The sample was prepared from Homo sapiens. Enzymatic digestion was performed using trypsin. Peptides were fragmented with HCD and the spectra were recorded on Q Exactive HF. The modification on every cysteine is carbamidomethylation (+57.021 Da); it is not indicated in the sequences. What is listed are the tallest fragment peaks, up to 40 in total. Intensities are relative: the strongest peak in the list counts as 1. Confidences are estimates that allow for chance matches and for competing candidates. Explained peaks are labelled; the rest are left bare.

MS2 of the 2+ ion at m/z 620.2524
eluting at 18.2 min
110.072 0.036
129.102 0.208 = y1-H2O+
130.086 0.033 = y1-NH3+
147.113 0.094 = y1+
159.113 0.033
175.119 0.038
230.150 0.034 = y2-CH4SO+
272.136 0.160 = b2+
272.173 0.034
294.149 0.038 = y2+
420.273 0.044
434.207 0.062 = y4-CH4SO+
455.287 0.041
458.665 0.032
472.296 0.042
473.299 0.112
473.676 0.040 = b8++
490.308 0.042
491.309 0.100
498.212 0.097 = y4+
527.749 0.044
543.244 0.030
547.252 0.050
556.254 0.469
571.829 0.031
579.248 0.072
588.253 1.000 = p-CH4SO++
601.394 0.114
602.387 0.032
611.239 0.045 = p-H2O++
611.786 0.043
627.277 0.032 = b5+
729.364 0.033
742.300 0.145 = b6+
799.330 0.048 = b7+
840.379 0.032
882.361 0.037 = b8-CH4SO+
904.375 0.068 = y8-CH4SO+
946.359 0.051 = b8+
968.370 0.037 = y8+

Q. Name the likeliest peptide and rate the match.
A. RDPEEDGM(+15.99)M(+15.99)K, probability 0.99

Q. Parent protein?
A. Cohesin subunit SA-2 (STAG2, Q8N3U4), residues 440 to 449.